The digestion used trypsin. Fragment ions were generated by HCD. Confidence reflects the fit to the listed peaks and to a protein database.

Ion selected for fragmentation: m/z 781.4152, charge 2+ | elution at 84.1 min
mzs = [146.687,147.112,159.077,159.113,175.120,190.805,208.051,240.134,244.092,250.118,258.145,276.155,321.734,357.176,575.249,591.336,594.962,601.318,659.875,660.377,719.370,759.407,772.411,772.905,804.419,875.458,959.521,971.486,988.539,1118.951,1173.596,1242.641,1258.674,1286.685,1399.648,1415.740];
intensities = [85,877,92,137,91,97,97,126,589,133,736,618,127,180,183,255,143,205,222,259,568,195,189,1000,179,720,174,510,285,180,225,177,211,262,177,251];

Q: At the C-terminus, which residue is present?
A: The residue is lysine (K).

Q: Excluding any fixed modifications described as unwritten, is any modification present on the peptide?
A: No modifications to list.

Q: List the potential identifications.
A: QDIFVRPDTTLEK (prob. 99%)

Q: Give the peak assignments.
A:
- 147.112: y1+
- 244.092: b2+
- 258.145: y2-H2O+
- 276.155: y2+
- 357.176: b3+
- 591.336: y5+
- 659.875: y11++
- 660.377: y11++ isotope
- 759.407: b6+
- 772.411: precursor-H2O++
- 772.905: precursor-NH3++
- 959.521: y8+
- 971.486: b8+
- 1173.596: b10+
- 1258.674: a11+
- 1286.685: b11+
- 1415.740: b12+
Probably co-isolated: LASDGMIGVGTTSPTR/2 at m/z 781.90, with y1+ 175.120, b6+ 575.249, y7+ 719.370, y9+ 875.458, y10+ 988.539